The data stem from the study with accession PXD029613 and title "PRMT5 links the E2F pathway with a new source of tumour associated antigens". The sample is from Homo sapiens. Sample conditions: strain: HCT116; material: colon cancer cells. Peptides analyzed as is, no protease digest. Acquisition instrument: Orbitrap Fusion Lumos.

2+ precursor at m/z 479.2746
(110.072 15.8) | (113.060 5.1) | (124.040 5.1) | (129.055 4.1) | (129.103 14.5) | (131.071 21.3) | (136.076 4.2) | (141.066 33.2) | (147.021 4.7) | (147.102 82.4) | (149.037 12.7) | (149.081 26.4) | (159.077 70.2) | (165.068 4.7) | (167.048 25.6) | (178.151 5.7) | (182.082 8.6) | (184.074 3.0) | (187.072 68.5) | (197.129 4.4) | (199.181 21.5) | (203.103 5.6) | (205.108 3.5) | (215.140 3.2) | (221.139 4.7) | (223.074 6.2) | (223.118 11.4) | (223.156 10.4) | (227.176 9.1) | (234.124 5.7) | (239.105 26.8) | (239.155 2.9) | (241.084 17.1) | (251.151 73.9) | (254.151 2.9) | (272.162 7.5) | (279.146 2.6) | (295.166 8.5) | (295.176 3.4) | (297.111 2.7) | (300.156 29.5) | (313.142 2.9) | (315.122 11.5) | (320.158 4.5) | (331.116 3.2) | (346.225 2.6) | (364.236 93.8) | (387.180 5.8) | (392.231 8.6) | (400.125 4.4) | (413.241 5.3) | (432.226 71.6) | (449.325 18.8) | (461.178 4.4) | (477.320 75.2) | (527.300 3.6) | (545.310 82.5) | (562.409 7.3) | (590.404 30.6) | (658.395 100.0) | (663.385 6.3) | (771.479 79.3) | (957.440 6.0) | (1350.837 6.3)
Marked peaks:
182.08  y1
295.17  y2
432.23  y3
545.31  y4
658.40  y5
771.48  y6
187.07  b2
300.16  b3
413.24  b4
663.39  b6
527.30  y4-H2O
159.08  a2
272.16  a3
199.18  int(II-CO)
223.16  int(LH-CO)
227.18  int(II)
251.15  int(LH)
364.24  int(ILH)
477.32  int(IILH)
110.07  immonium H
136.08  immonium Y
First choice: GEIILHLY
Certainty: very strong, 99%
Could also be: none
Mods: none | Molecular formula: C46H72N10O12 | Matched intensity: 64% | Bond coverage: 6 of 7 | Source protein: Asparagine synthetase [glutamine-hydrolyzing] (ASNS, P08243) | Location: 98-105 | Measured neutral mass: 956.535 Da | Order not shown by the fragments: G1-E2